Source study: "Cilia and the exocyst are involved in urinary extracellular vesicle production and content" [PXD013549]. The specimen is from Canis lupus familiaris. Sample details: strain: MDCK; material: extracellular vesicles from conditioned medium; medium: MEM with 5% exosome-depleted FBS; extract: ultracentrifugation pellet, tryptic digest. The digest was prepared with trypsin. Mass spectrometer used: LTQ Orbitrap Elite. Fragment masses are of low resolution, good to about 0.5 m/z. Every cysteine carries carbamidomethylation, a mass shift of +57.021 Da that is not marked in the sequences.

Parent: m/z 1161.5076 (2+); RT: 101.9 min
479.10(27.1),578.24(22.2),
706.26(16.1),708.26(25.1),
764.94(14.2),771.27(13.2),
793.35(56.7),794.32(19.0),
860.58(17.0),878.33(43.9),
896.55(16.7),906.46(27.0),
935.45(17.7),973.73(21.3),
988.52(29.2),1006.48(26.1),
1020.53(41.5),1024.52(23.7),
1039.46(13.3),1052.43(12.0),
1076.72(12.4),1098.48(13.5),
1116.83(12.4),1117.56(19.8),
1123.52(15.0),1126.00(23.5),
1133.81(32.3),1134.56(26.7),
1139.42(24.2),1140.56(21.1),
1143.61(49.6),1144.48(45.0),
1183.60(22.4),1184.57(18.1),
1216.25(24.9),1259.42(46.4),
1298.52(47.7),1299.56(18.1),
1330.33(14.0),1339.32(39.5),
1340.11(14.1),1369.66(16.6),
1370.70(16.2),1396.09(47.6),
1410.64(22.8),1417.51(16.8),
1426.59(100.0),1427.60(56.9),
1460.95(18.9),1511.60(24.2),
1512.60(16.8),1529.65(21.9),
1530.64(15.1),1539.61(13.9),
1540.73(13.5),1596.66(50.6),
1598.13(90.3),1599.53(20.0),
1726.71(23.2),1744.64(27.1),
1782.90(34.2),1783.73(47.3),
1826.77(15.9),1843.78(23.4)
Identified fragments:
y4 479.10
y5 +V 578.24
y6 +Q 706.26
y7 +S 793.35
y8 +L 906.46
y9 +N 1020.53
y10 +Y 1183.60
y11 +D 1298.52
y12 +A 1369.66
y13 +G 1426.59
y14 +L 1539.61
y15 +G 1596.66
y17 +GE 1782.90
y18^2 +Y 973.73
b9 896.55
b11 +GA 1024.52
b12 +D 1139.42
b15 +YNL 1529.65
b17 +SQ 1744.64
b18 +V 1843.78
b7-H2O 708.26
b9-H2O 878.33
b10-H2O 935.45
b11-H2O 1006.48
b15-H2O 1511.60
b16-NH3 1599.53
b17-H2O 1726.71
b18-NH3 1826.77
y7 M+1 794.32
b12 M+1 1140.56
y10 M+1 1184.57
y11 M+1 1299.56
y12 M+1 1370.70
y13 M+1 1427.60
b15 M+1 1530.64
y14 M+1 1540.73
Best match: TGSMYGEGLGADYNLSQVCDGK (near certain, 99%)
Modifications: only the fixed ones
Monoisotopic mass: 2320.9940 Da
Precursor mass error: +2.9 ppm
Intensity explained: 57%
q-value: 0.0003
Precursor neutral mass: 2321.001 Da